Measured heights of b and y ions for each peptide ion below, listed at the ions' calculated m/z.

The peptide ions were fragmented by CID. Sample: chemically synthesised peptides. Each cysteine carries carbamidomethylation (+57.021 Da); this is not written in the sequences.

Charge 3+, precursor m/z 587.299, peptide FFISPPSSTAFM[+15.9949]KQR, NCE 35
[733.377,100] "y13^2" / [676.835,57] "y12^2" / [633.319,25] "y11^2" / [295.144,20] "b2" / [408.228,5] "b3" / [806.911,4] "y14^2" / [495.260,3] "b4" / [363.192,1] "y5^2"
[725.376,1] "y5" / [536.266,1] "y9^2" / [793.390,1] "b14^2" / [984.493,1] "y8" / [729.360,1] "b13^2" / [431.272,1] "y3" / [449.234,1] "y7^2" / [398.710,1] "y6^2"
[689.366,1] "b6" / [796.413,1] "y6" / [175.119,1] "y1" / [303.178,1] "y2" / [216.140,1] "y3^2" / [897.461,1] "y7" / [776.398,1] "b7" / [863.430,1] "b8"
[289.658,1] "y4^2" / [1168.578,1] "y10" / [1035.515,1] "b10" / [964.477,1] "b9" / [1071.525,1] "y9" / [592.313,1] "b5" / [1329.618,1] "b12" / [1265.631,1] "y11"

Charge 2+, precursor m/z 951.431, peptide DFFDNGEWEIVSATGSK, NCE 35
[550.283,100] "y6" / [1077.557,75] "y10" / [649.352,61] "y7" / [1352.579,52] "b11" / [891.478,52] "y9" / [820.384,47] "y15^2" / [762.436,43] "y8" / [1253.511,34] "b10"
[1263.622,33] "y12" / [1492.691,26] "y14" / [1377.664,20] "y13" / [1140.427,18] "b9" / [825.305,17] "b7" / [392.214,17] "y4" / [1011.384,15] "b8" / [1206.600,15] "y11"
[463.251,12] "y5" / [1611.696,8] "b14" / [1439.611,7] "b12" / [1510.649,7] "b13" / [893.918,6] "y16^2" / [639.241,6] "b5" / [410.171,5] "b3" / [525.198,5] "b4"
[291.166,5] "y3" / [696.262,4] "b6" / [1639.760,3] "y15" / [1755.750,2] "b16" / [746.849,2] "y14^2" / [632.314,2] "y12^2" / [689.336,2] "y13^2" / [1668.718,1] "b15"
[446.243,1] "y9^2" / [539.282,1] "y10^2"

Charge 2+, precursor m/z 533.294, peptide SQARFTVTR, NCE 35
[891.468,100] "b8" / [623.351,99] "y5" / [790.421,98] "b7" / [476.283,85] "y4" / [175.119,55] "y1" / [216.098,42] "b2" / [443.236,36] "b4" / [691.352,35] "b6"
[489.778,21] "y8^2" / [390.230,19] "y6^2" / [375.235,19] "y3" / [276.167,18] "y2" / [425.748,17] "y7^2" / [287.135,11] "b3" / [446.238,10] "b8^2" / [590.305,10] "b5"
[395.714,5] "b7^2" / [850.489,4] "y7" / [346.180,3] "b6^2" / [779.452,3] "y6" / [312.179,2] "y5^2" / [222.122,1] "b4^2"

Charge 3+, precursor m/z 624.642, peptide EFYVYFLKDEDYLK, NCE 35
[667.330,100] "y5" / [667.337,100] "y10^2" / [667.819,100] "b10^2" / [585.806,31] "y9^2" / [716.872,22] "y11^2" / [798.403,16] "y12^2" / [455.729,6] "y7^2" / [512.271,5] "y8^2"
[782.357,4] "y6" / [423.260,3] "y3" / [603.297,1] "b9^2" / [538.287,1] "y4" / [539.250,1] "b4" / [545.784,1] "b8^2" / [871.937,1] "y13^2" / [260.197,1] "y2"
[277.118,1] "b2" / [849.382,1] "b6" / [391.682,1] "y6^2" / [962.466,1] "b7" / [863.406,1] "b13^2" / [702.313,1] "b5" / [334.169,1] "y5^2" / [725.332,1] "b11^2"
[440.182,1] "b3" / [910.452,1] "y7" / [1023.536,1] "y8" / [212.134,1] "y3^2" / [1432.736,1] "y11" / [1595.799,1] "y12" / [1090.561,1] "b8" / [269.647,1] "y4^2"

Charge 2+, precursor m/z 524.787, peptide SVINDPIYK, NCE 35
[862.467,100] "y7" / [431.737,65] "y7^2" / [749.383,47] "y6" / [187.108,20] "b2" / [635.340,13] "y5" / [300.192,8] "b3" / [310.176,7] "y2" / [902.462,7] "b8"
[414.235,4] "b4" / [739.398,3] "b7" / [520.313,3] "y4" / [423.260,2] "y3" / [481.271,2] "y8^2" / [375.195,1] "y6^2" / [626.314,1] "b6" / [529.262,1] "b5"
[961.535,1] "y8" / [147.113,1] "y1" / [318.174,1] "y5^2"

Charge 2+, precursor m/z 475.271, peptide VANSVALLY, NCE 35
[768.461,100] "b8" / [182.081,66] "y1" / [295.165,48] "y2" / [655.377,38] "b7" / [542.293,30] "b6" / [408.249,23] "y3" / [578.355,5] "y5" / [372.188,4] "b4"
[665.387,2] "y6" / [285.156,2] "b3" / [779.430,1] "y7" / [479.286,1] "y4" / [171.113,1] "b2" / [471.256,1] "b5" / [850.467,1] "y8"

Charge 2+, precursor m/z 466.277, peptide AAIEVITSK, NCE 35
[395.239,100] "y7^2" / [676.388,54] "y6" / [789.472,39] "y7" / [547.345,27] "y5" / [448.277,23] "y4" / [335.193,22] "y3" / [597.361,17] "b6" / [484.277,13] "b5"
[256.166,11] "b3" / [385.208,11] "b4" / [234.145,5] "y2" / [698.408,5] "b7" / [143.081,5] "b2" / [430.758,3] "y8^2" / [860.509,2] "y8" / [785.440,1] "b8"
[147.113,1] "y1" / [274.176,1] "y5^2" / [224.642,1] "y4^2"

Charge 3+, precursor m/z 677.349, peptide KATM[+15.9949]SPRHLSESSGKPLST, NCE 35
[807.407,100] "b15^2" / [951.473,48] "y18^2" / [915.954,36] "y17^2" / [627.817,24] "b11^2" / [417.234,23] "y4" / [776.415,21] "y8" / [743.359,20] "b14^2" / [791.913,18] "y15^2"
[748.397,17] "y14^2" / [519.779,13] "b9^2" / [912.475,12] "b17^2" / [992.490,10] "y10" / [602.351,10] "y6" / [865.431,8] "y16^2" / [714.849,8] "b13^2" / [563.295,7] "b10^2"
[671.333,6] "b12^2" / [855.933,6] "b16^2" / [689.383,6] "y7" / [621.820,5] "y12^2" / [545.329,5] "y5" / [955.991,5] "b18^2" / [905.457,5] "y9" / [925.467,4] "b8"
[788.408,3] "b7" / [496.748,3] "y10^2" / [535.254,3] "b5" / [463.237,3] "b8^2" / [553.290,3] "y11^2" / [1038.551,2] "b9" / [394.708,2] "b7^2" / [1105.573,2] "y11"
[1242.632,2] "y12" / [448.222,2] "b4" / [1485.711,2] "b14" / [200.139,1] "b2" / [207.098,1] "y2" / [453.232,1] "y9^2" / [1125.583,1] "b10" / [273.168,1] "y5^2"
[268.131,1] "b5^2" / [320.182,1] "y3" / [301.187,1] "b3" / [1254.626,1] "b11" / [345.195,1] "y7^2" / [1495.786,1] "y14" / [1341.658,1] "b12" / [1398.734,1] "y13"
[224.615,1] "b4^2"

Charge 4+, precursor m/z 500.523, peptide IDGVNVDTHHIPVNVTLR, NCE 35
[756.384,100] "b14^2" / [389.251,66] "y3" / [466.577,62] "b13^3" / [602.362,53] "y5" / [699.362,49] "b13^2" / [601.302,34] "b11^2" / [488.319,31] "y4" / [399.745,23] "y7^2"
[229.118,19] "b2" / [538.962,18] "y14^3" / [537.614,15] "b15^3" / [701.383,13] "y12^2" / [701.430,13] "y6" / [288.203,13] "y2" / [544.760,12] "b10^2" / [571.985,12] "y15^3"
[805.918,11] "b15^2" / [433.554,11] "b12^3" / [798.483,10] "y7" / [643.870,9] "y11^2" / [593.346,9] "y10^2" / [301.685,8] "y5^2" / [401.204,6] "b11^3" / [713.346,6] "b7"
[467.925,6] "y12^3" / [807.939,5] "y14^2" / [244.663,5] "y4^2" / [456.287,3] "y8^2" / [649.828,3] "b12^2" / [1088.512,3] "b10" / [385.208,3] "b4" / [175.119,2] "y1"
[750.918,2] "y13^2" / [195.129,2] "y3^2" / [286.140,2] "b3" / [598.320,2] "b6" / [524.817,1] "y9^2" / [476.230,1] "b9^2" / [608.992,1] "b17^3" / [363.509,1] "b10^3"
[856.442,1] "b16^2" / [1201.596,1] "b11" / [395.900,1] "y10^3" / [857.473,1] "y15^2" / [814.394,1] "b8" / [351.219,1] "y6^2" / [911.567,1] "y8" / [500.948,1] "y13^3"
[951.453,1] "b9" / [1048.626,1] "y9" / [1185.685,1] "y10" / [1286.733,1] "y11" / [499.251,1] "b5"

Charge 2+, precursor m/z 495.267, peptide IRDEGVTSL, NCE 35
[670.352,100] "b6" / [771.400,72] "b7" / [429.719,45] "b8^2" / [320.182,45] "y3" / [219.134,43] "y2" / [858.432,29] "b8" / [386.203,5] "b7^2" / [571.283,4] "b5"
[514.262,4] "b4" / [476.271,3] "y5" / [720.341,3] "y7" / [270.192,2] "b2" / [385.219,2] "b3" / [876.442,2] "y8" / [419.250,1] "y4" / [605.314,1] "y6"
[335.680,1] "b6^2" / [286.145,1] "b5^2" / [257.635,1] "b4^2"

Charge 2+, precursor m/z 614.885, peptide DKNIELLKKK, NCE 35
[557.371,100] "y9^2" / [985.640,29] "y8" / [541.832,26] "b9^2" / [758.513,23] "y6" / [600.299,22] "b5" / [1082.657,21] "b9" / [871.598,19] "y7" / [826.467,19] "b7"
[954.562,16] "b8" / [493.324,15] "y8^2" / [629.471,12] "y5" / [471.256,11] "b4" / [516.387,11] "y4" / [713.383,9] "b6" / [244.129,9] "b2" / [275.208,8] "y2"
[358.172,7] "b3" / [403.303,6] "y3" / [477.785,4] "b8^2" / [357.195,4] "b6^2" / [436.302,3] "y7^2" / [315.239,1] "y5^2" / [1113.735,1] "y9"

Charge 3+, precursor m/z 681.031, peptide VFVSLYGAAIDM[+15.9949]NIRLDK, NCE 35
[897.975,100] "y16^2" / [848.440,44] "y15^2" / [748.382,25] "y13^2" / [666.851,8] "y12^2" / [804.924,8] "y14^2" / [971.509,7] "y17^2" / [247.144,6] "b2" / [546.329,4] "b5"
[638.340,3] "y11^2" / [346.213,3] "b3" / [644.409,3] "y5" / [890.477,3] "b16^2" / [567.303,2] "y9^2" / [709.392,2] "b6" / [905.487,1] "y7" / [908.488,1] "b9"
[602.821,1] "y10^2" / [510.761,1] "y8^2" / [833.935,1] "b15^2" / [766.413,1] "b7" / [837.451,1] "b8" / [1020.514,1] "y8" / [947.990,1] "b17^2" / [453.247,1] "y7^2"
[1133.598,1] "y9" / [375.224,1] "y3" / [433.245,1] "b4" / [758.452,1] "y6" / [1021.572,1] "b10" / [1136.599,1] "b11" / [262.140,1] "y2" / [266.166,1] "y4^2"
[1204.635,1] "y10" / [1275.673,1] "y11" / [1510.761,1] "b14"